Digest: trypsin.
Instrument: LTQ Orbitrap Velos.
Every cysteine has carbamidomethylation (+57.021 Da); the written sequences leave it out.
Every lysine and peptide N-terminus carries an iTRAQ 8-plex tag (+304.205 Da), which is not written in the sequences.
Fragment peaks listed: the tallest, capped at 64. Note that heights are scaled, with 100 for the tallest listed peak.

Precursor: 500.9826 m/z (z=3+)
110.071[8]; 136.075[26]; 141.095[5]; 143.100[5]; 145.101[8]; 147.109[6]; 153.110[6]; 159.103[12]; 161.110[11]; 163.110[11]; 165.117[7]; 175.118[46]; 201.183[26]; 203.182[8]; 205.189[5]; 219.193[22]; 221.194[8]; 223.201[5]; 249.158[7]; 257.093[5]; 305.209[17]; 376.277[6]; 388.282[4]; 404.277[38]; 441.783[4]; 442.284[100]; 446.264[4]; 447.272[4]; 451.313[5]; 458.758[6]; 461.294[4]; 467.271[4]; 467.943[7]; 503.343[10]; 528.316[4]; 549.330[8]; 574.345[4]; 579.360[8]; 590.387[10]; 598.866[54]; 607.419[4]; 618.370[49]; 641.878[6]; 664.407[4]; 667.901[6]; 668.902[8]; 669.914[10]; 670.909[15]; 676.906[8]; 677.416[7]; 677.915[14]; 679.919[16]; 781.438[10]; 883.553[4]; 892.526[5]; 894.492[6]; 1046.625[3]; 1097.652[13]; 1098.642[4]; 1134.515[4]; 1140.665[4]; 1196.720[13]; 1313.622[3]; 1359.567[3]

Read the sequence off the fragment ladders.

The precursor, m/z 500.9826 with charge state 3+, has neutral mass 1499.926 Da.

y ions in order from the C-terminus, measured from water plus a proton (19.018):
y1 175.118: +156.100 = R
y2 607.419: +432.301 = K(+304.21)
y4 883.553: +276.134 = a gap that fits L/I + Y (order open)
y6 1097.652: +214.099 = a gap that fits D + V (order open)
MH+ exceeds the last y ion by 403.28, corresponding to V with the terminal +304.21

Reading from the N-terminal end, the b series starts at a proton (1.007):
b1 404.277: +403.270 = V with the terminal +304.21
b2 503.343: +99.066 = V
b3 618.370: +115.027 = D
b4 781.438: +163.068 = Y
Going from the last b ion to the whole peptide (MH+ minus water): 701.48 = residues not identified by this step

Across the two ladders, b 781.438 to the complement of y 607.419: 113.08 = L/I

The matched peptide reads VVDYIKR and has a calculated mass of 1499.929 Da. These steps cannot tell L from I.

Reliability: 99%
Fragment matches:
- 175.118: y1
- 607.419: y2
- 883.553: y4
- 442.284: y4^2+
- 1097.652: y6
- 549.330: y6^2+
- 404.277: b1
- 503.343: b2
- 618.370: b3
- 781.438: b4
- 376.277: a1
- 590.387: a3
- 136.075: Imm-Y
- 305.209: tag ion